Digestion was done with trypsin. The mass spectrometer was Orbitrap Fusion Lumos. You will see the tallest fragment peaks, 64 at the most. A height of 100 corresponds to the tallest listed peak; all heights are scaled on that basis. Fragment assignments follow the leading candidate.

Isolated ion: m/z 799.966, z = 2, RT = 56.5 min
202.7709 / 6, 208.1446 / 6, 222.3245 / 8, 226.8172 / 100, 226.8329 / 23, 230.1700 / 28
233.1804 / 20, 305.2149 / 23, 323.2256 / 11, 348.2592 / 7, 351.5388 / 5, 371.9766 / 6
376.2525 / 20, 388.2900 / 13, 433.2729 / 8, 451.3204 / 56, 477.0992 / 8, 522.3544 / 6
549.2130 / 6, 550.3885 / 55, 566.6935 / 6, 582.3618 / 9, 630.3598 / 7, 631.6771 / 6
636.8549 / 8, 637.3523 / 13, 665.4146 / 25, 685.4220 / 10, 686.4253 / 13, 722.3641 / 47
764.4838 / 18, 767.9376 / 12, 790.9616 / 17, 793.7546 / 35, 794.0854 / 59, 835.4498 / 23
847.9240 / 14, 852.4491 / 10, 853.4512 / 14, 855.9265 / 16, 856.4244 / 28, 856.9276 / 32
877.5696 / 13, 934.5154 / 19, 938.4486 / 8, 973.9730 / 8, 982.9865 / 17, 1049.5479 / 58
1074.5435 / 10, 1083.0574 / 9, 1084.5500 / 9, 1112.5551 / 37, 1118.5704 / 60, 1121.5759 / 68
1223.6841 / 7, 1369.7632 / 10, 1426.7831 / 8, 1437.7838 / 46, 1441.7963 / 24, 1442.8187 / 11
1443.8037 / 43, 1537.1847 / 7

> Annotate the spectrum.
305.2149 = intact tag, 348.2592 = a1, 376.2525 = b1, 433.2729 = b2, 451.3204 = y1, 550.3885 = y2, 665.4146 = y3, 722.3641 = b5, 764.4838 = y4, 790.9616 = p-H2O++, 835.4498 = b6, 877.5696 = y5, 934.5154 = b7, 1049.5479 = b8, 1223.6841 = y9

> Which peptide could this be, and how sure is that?
(+304.21)-AGSSDIVDVK(+304.21), firm, 99%

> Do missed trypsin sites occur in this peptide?
No missed sites.

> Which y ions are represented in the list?
y1, y2, y3, y4, y5 and y9.

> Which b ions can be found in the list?
b1, b2, b5, b6, b7 and b8.